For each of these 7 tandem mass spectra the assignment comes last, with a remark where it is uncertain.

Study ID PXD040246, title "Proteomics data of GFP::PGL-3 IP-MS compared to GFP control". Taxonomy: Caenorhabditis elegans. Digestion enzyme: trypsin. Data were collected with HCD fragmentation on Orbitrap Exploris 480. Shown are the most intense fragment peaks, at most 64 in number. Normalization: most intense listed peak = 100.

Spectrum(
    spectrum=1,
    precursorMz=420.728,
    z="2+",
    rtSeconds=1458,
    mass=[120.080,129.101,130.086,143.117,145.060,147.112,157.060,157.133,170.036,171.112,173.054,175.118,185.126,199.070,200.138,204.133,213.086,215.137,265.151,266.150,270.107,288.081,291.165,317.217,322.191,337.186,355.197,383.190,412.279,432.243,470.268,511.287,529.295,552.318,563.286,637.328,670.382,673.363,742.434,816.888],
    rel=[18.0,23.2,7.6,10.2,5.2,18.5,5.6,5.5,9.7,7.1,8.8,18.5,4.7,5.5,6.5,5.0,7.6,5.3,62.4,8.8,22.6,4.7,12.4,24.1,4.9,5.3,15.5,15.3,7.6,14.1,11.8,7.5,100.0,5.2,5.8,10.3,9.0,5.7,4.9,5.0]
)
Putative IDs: not identified
Measured neutral mass: 839.441 Da

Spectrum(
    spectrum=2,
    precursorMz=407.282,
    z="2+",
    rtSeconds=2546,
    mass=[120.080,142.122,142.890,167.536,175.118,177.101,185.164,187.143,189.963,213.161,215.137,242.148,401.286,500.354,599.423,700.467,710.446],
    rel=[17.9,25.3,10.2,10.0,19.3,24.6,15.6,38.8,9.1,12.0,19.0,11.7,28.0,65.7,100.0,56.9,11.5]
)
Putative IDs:
1. LTVVLIR - 90%
Cleavages seen: 5 of 6; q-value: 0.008; Measured neutral mass: 812.549 Da
Assignments: 175.118 y1 | 187.143 a2 | 215.137 b2 | 401.286 y3 | 500.354 y4 | 599.423 y5 | 700.467 y6

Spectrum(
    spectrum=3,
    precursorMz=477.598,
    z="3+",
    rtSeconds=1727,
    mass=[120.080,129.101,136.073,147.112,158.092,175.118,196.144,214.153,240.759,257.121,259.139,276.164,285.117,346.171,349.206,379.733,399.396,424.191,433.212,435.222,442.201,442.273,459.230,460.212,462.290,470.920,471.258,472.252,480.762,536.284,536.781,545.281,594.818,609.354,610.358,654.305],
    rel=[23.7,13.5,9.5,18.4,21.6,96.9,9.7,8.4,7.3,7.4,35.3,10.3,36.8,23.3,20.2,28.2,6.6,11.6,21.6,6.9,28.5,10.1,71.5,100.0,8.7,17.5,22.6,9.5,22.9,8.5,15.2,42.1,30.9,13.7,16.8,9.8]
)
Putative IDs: unidentified
Measured neutral mass: 1429.772 Da

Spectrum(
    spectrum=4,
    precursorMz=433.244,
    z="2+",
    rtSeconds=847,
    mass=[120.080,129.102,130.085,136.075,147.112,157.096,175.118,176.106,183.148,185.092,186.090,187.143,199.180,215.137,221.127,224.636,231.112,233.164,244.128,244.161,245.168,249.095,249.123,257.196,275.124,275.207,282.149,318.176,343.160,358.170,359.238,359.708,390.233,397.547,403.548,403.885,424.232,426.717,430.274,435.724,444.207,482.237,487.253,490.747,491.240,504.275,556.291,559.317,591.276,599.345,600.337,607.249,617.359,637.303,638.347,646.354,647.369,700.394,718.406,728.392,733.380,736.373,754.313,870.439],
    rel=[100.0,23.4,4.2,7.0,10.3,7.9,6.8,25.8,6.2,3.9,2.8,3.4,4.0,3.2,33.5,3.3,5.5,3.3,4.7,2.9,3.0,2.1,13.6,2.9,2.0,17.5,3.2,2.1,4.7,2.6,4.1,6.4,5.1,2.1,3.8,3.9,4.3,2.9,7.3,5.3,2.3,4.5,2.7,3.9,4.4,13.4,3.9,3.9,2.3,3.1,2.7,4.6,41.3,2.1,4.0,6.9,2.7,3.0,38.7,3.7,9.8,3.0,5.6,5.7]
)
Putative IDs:
1. FTLNDKK - 98%
Cleavages seen: 6 of 6; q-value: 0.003; Measured neutral mass: 864.473 Da
Assignments: 120.080 imm(F) | 129.102 y1-H2O | 130.085 y1-NH3 | 147.112 y1 | 187.143 internal TL-CO | 215.137 internal TL | 221.127 a2 | 231.112 b2-H2O | 244.128 y4-NH3++ | 249.123 b2 | 257.196 y2-H2O | 275.207 y2 | 343.160 internal LND | 358.170 internal NDK | 359.708 y6++ | 390.233 y3 | 424.232 precursor-H2O++ | 444.207 internal TLND | 487.253 y4-NH3 | 504.275 y4 | 591.276 b5 | 599.345 y5-H2O | 600.337 y5-NH3 | 617.359 y5 | 700.394 y6-H2O | 718.406 y6

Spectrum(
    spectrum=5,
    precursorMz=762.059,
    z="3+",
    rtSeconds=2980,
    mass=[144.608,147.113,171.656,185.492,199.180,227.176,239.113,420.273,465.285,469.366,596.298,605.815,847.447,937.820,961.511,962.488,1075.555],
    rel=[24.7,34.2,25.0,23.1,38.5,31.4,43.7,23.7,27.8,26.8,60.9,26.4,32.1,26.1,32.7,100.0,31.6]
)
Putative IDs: no confident match
Measured neutral mass: 2283.155 Da

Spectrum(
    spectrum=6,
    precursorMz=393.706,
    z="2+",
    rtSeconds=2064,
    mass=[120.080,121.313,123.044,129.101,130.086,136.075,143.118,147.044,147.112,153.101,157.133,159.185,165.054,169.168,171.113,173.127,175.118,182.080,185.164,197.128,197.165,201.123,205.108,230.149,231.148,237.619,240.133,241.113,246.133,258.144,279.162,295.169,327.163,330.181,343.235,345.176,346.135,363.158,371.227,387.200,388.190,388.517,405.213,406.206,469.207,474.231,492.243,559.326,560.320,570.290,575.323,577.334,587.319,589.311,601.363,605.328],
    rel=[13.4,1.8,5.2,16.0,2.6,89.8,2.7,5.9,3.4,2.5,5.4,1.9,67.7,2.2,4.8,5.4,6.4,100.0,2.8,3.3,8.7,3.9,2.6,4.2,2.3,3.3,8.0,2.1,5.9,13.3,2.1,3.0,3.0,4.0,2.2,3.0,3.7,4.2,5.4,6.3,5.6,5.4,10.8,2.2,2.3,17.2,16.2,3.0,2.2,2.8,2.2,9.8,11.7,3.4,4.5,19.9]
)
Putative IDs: unassigned
Measured neutral mass: 785.397 Da

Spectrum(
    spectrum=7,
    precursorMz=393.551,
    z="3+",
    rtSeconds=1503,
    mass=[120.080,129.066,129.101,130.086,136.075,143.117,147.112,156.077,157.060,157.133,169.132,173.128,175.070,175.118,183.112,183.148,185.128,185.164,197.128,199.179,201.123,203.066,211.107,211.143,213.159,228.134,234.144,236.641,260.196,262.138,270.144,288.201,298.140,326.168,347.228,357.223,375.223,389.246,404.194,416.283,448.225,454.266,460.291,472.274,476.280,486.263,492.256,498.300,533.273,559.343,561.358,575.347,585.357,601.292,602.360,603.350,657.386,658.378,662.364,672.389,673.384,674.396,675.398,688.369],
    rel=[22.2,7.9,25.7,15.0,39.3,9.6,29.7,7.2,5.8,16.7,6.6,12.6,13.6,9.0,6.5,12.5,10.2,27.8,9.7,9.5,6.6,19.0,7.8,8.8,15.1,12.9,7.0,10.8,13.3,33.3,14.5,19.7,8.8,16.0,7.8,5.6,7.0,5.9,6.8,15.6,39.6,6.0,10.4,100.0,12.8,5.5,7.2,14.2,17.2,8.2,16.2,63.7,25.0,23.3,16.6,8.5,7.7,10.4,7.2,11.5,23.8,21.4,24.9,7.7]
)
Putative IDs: no reliable match
Measured neutral mass: 1177.631 Da